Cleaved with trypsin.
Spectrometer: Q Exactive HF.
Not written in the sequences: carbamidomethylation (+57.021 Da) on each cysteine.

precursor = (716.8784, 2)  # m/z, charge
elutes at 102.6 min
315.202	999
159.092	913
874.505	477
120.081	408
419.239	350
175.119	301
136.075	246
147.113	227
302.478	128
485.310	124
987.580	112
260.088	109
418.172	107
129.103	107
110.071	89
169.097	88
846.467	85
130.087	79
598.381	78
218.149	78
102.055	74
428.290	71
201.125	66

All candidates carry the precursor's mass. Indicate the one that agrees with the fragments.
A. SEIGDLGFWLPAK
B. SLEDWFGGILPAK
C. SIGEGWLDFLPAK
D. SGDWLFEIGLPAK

SGDWLFEIGLPAK (D). Matched b and y ions stand at 4 for A, 6 for B, 5 for C and 9 for D.

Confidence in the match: very strong, 99%
Ion assignments: {"imm E": 102.055, "imm F": 120.081, "y1-H2O": 129.103, "y1-NH3": 130.087, "y1": 147.113, "imm W": 159.092, "int(PA)": 169.097, "y2-NH3": 201.125, "y2": 218.149, "b3": 260.088, "y3": 315.202, "y4": 428.290, "y5": 485.310, "y6": 598.381, "y8": 874.505, "y9": 987.580}